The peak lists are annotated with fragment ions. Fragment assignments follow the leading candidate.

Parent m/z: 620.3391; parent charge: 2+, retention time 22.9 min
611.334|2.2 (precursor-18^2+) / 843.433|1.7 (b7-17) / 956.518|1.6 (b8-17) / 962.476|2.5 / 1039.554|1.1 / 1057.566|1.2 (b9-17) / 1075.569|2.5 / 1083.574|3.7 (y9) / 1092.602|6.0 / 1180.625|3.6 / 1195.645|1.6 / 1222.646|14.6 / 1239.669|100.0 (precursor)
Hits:
1. RPANHRQLTF	about even

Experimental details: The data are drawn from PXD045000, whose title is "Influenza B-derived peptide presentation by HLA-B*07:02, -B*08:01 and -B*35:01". Taxon: Homo sapiens. The sample: strain: C1R.B*07:02; material: B-lymphoblastoid cells; genotype: transfected with HLA-B*07:02; treatment: uninfected; extract: HLA class I peptides immunopurified with W6/32 antibody; fraction: pool 5. The peptides were not produced by a protease digestion step. The instrument used was Q Exactive.